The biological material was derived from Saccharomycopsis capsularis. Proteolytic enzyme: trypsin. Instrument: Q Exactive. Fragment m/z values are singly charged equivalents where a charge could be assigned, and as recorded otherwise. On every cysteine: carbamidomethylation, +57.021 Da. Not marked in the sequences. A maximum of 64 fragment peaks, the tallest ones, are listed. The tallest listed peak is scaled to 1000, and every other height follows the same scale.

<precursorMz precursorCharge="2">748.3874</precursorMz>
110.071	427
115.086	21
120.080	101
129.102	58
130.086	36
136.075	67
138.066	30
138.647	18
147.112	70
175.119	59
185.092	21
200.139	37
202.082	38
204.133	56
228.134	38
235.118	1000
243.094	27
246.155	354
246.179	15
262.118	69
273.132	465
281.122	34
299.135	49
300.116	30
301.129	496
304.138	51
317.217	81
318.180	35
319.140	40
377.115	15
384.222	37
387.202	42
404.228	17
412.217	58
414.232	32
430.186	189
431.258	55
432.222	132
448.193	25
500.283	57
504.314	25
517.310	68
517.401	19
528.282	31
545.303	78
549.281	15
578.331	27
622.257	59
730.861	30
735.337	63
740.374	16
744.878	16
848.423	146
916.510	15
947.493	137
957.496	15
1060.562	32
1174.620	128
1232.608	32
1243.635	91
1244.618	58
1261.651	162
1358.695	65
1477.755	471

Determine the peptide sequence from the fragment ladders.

Precursor record: m/z 748.3874 | charge 2+ | neutral mass 1494.760 Da.

Beginning at water plus a proton (19.018), read the y ions from the C-terminus:
y1 175.119: +156.101 = R
y2 246.155: +71.036 = A
y ion 622.257: +376.102 = unidentified residues
y ion 735.337: +113.080 = L/I
y ion 848.423: +113.086 = L/I
y ion 947.493: +99.070 = V
y ion 1060.562: +113.069 = L/I
y ion 1174.620: +114.058 = N
y ion 1261.651: +87.031 = S
y ion 1358.695: +97.044 = P
What is left from the last y ion to MH+: 137.07 = H

The b-ion series, read from the N-terminus, with a start of 1.007 (one proton):
b2 235.118: +234.111 = possibly A + Y, or F + S, or H + P (order not shown)
b ion 549.281: +314.163 = possibly K + W (order not shown)

These singly charged ions give only part of the sequence: HPSNLVLL<376.102>AR. Mass does not tell L from I, so L stands for either.

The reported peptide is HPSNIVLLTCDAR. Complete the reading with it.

376.102 = TC[Carbamidomethyl]D (calculated 376.105)
Peptide mass: 1494.761 Da (calculated).

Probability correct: 0.99
Fragment ions: 110.071 = imm H; 175.119 = y1; 185.092 = int. PS; 200.139 = int. NI-28; 202.082 = int. SN; 228.134 = int. NI; 235.118 = b2; 246.155 = y2; 281.122 = int. PSN-18; 299.135 = int. PSN; 304.138 = b3-18; 412.217 = int. PSNI; 414.232 = int. SNIV; 549.281 = b5; 622.257 = y5; 735.337 = y6; 848.423 = y7; 947.493 = y8; 1060.562 = y9; 1174.620 = y10; 1232.608 = b11-18; 1243.635 = y11-18; 1244.618 = y11-17; 1261.651 = y11; 1358.695 = y12